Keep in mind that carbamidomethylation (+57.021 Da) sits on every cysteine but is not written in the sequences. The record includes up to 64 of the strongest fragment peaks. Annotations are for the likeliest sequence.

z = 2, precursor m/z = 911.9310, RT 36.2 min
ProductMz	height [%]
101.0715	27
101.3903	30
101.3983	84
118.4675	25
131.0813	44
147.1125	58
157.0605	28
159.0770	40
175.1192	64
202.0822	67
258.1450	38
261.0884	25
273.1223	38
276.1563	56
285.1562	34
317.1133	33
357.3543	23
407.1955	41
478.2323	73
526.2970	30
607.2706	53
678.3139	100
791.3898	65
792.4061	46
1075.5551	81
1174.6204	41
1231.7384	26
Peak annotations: 147.1125 y1, 276.1563 y2, 407.1955 y3, 478.2323 y4, 607.2706 y5, 678.3139 y6, 791.3898 y7, 1075.5551 y10, 1174.6204 y11, 159.0770 b2, 273.1223 b3, 258.1450 y2-H2O, 131.0813 a2, 202.0822 internal NS, 261.0884 internal ME, 285.1562 internal GNI
Ranked matches:
- SANSDSSVGNIIAEAMEK	99%
Chemical formula: C73H123N21O31S; Monoisotopic mass: 1821.8415 Da; Error: +3.3 ppm; Measured neutral mass: 1821.847 Da; Specificity: one end was not made by the enzyme; Residues whose order the peaks leave open: S1-A2, S4-S7, G9-I11

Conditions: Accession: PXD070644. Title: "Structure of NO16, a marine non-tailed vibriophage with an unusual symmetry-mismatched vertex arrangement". The study's record names Vibrio anguillarum and Elsinorevirus NO16. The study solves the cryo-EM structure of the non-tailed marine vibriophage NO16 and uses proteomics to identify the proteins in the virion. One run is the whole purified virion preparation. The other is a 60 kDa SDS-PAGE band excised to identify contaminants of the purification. Experimental condition: material: SDS-PAGE gel band (60 kDa) of purified phage preparation; extract: in-gel trypsin digestion. Proteins were proteolysed with trypsin. Which instrument and fragmentation? Orbitrap Exploris 240 and HCD.